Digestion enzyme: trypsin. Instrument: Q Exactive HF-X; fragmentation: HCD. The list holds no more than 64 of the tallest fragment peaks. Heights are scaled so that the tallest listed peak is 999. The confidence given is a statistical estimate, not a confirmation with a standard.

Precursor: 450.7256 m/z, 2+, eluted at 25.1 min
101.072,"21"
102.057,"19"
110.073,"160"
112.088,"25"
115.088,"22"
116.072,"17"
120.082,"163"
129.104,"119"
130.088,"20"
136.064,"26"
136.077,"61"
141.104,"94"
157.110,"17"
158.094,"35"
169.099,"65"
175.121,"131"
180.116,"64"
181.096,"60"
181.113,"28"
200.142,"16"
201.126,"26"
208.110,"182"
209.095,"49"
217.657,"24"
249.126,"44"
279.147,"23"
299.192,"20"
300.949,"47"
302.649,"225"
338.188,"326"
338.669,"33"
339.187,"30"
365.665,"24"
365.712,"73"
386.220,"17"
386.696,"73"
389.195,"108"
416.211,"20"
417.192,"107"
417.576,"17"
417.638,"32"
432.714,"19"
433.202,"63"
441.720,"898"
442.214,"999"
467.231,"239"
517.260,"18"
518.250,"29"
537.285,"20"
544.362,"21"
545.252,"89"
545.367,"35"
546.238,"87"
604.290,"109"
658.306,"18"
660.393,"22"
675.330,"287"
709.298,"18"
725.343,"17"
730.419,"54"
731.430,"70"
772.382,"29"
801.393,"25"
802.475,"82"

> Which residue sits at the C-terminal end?
The residue is arginine (R).

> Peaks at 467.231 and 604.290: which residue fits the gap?
For a gap of 137.059, the match is histidine (H), with residue mass 137.059.

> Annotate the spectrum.
y1+ 175.12; y2+ 338.19; y3+ 467.23; y4+ 604.29; y4++ 302.65; y5+ 675.33; y6+ 772.38; y6++ 386.70; y1-H2O+ 157.11; y1-NH3+ 158.09; y5-NH3+ 658.31; b2-H2O+ 208.11; b2-NH3+ 209.10; b3-H2O+ 279.15; b4-H2O+ 416.21; b4-NH3+ 417.19; b5-H2O+ 545.25; b5-NH3+ 546.24; b6-NH3+ 709.30; a1+ 101.07; precursor-H2O++ 441.72; precursor-NH3++ 442.21; int PA-CO 141.10; int PA 169.10; imm(E) 102.06; imm(H) 110.07; imm(R-NH3) 112.09; imm(Y) 136.08

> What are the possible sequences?
QPAHEYR
Probability: 0.99

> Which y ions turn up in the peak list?
y1, y2, y3, y4, y5 and y6.

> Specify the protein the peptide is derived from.
Bifunctional glycosyltransferase family 2 protein/CDP-glycerol:glycerophosphate glycerophosphotransferase (KIJ07_03210, A0ABS7V2Z5, Leuconostoc gelidum), residues 470 to 476.